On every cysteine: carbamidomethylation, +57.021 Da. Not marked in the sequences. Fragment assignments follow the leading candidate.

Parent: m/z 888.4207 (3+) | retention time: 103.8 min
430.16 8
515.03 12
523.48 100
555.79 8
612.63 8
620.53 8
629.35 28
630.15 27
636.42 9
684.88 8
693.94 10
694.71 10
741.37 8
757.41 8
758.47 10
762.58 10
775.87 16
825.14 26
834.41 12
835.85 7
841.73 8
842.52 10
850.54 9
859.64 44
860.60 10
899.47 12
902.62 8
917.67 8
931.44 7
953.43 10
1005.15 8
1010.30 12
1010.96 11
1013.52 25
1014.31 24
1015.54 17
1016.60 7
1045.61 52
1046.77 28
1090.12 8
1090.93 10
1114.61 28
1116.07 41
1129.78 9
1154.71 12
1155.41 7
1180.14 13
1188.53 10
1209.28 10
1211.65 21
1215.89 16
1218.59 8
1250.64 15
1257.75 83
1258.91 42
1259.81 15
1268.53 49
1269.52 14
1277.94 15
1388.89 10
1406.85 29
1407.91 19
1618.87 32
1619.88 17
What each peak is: y9++ (523.48) | y11-H2O++ (620.53) | y11++ (629.35) | y16+++ (636.42) | y12++ (693.94) | b6 (758.47) | y7 (762.58) | y14++ (825.14) | y8-H2O (841.73) | y8-NH3 (842.52) | y8 (859.64) | y8 13C (860.60) | y16++ (953.43) | y17++ (1010.30) | y9 (1045.61) | y9 13C (1046.77) | y18++ (1090.12) | b9 (1114.61) | y19++ (1154.71) | b19++ (1180.14) | y20++ (1211.65) | b20++ (1215.89) | y11 (1257.75) | y11 13C (1258.91) | y21++ (1268.53) | b10 (1277.94) | b11 (1406.85) | b11 13C (1407.91) | b13 (1618.87) | b13 13C (1619.88)
Leading candidate: KLNECLQEVYEPDWPGRDEASK
Certainty: almost certain
Lower-ranked matches: n/a
Backbone bonds with an ion: 15 of 21
Protein match: Myc box-dependent-interacting protein 1 (BIN1, E1BNG8)
Observed mass: 2662.240 Da

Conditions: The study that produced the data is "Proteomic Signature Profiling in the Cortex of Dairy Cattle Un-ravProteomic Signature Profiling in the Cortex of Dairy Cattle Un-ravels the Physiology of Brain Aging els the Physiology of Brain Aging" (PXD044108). Derived from Bos taurus. Conditions of this sample: material: brain cortex; health: healthy; treatment: aged (16-24 years). Protease: trypsin. Mass spectrometer: LTQ Orbitrap. Fragmentation method: CID. Expect fragment mass errors of up to 0.5 m/z.